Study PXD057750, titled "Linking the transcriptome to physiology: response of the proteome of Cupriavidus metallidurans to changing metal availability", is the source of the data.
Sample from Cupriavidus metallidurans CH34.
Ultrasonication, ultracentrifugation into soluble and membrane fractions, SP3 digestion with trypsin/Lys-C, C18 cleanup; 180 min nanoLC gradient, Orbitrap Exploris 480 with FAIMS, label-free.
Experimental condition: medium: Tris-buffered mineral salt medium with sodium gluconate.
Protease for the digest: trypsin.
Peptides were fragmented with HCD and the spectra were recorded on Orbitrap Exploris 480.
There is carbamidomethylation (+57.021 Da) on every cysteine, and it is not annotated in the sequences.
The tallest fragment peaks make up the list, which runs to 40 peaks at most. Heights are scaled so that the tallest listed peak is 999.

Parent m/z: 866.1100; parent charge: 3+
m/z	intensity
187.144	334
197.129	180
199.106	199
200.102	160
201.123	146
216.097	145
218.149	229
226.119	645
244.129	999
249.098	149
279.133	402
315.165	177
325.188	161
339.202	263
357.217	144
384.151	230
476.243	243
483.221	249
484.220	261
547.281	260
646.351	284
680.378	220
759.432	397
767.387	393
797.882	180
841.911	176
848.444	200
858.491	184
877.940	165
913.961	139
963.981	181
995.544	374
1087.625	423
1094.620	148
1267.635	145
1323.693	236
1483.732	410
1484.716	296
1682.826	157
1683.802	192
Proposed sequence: AATLNTVTAAAQCGGDVHVLVAGSNAK
Assignment confidence: 0.99
Other possibilities: none
Elemental formula: C108H182N34O38S
Calculated mass: 2595.3075 Da
Precursor error: +0.3 ppm
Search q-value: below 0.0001
Protein's organism: Cupriavidus metallidurans
Labelled peaks:
244.13: b3
226.12: b3-H2O
1483.73: y15
759.43: y8
995.54: y10
646.35: y7
339.20: b4-H2O
547.28: y6
476.24: y5
1323.69: y14
218.15: y2
858.49: y9
797.88: y16-NH3^2+
315.17: y3-NH3
841.91: y17^2+
200.10: AQ internal
1682.83: y17
1094.62: y11
201.12: y2-NH3
216.10: NT internal
357.22: b4